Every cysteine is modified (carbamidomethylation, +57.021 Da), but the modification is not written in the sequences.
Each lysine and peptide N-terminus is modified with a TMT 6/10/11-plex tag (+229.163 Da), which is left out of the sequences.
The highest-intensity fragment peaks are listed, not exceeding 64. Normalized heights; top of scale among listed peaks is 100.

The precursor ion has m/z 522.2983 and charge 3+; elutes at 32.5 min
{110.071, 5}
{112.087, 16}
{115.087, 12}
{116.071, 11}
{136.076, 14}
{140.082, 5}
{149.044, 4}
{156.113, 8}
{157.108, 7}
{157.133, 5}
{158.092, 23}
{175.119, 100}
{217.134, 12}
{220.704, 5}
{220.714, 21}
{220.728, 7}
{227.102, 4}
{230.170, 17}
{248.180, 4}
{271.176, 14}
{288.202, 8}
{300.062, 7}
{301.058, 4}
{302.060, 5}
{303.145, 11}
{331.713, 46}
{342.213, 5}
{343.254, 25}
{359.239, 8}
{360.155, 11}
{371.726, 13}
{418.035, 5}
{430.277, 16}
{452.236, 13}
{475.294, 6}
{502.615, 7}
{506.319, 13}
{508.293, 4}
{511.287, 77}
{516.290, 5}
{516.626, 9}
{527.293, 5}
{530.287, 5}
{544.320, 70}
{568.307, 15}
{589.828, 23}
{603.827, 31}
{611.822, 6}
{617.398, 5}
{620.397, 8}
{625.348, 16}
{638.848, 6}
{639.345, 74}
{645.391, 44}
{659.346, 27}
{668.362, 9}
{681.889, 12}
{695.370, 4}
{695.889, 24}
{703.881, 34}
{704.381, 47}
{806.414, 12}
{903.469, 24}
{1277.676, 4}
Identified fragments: 175.119 y1+ +R, 288.202 y2+ +L, 359.239 y3+ +A, 430.277 y4+ +A, 544.320 y5+ +N, 659.346 y6+ +D, 806.414 y7+ +F, 903.469 y8+ +P, 452.236 y8++, 530.287 y9++ +R, 611.822 y10++ +Y, 343.254 b1+ +L, 506.319 b2+ +Y, 331.713 b3++ +R, 511.287 b6++ +PFD, 568.307 b7++ +N, 603.827 b8++ +A, 1277.676 b9+ +A, 639.345 b9++, 695.889 b10++ +L, 157.108 y1-H2O+, 158.092 y1-NH3+, 271.176 y2-NH3+, 342.213 y3-NH3+, 527.293 y5-NH3+, 645.391 b3-NH3+, 371.726 b4-NH3++, 516.290 precursor-H2O+++, 516.626 precursor-NH3+++, 360.155 internal-PFD, 112.087 immonium R-NH3, 136.076 immonium Y, 230.170 tag ion
Sequences that fit: {"LYRPFDNAALR": "high"}
Monoisotopic mass: 1563.8725 Da; Error: +0.4 ppm; Bond coverage: 10 of 10; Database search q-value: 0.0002; Source protein: Pyruvate:ferredoxin oxidoreductase (nifJ, A0ABX6NC80); Location: 304-314; Species: Oceanidesulfovibrio marinus; Residues whose order the peaks leave open: none

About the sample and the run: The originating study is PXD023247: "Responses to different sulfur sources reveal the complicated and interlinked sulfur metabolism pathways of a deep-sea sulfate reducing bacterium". Organism: Oceanidesulfovibrio marinus. The digestion used trypsin. Instrument and fragmentation method: Q Exactive Plus, HCD.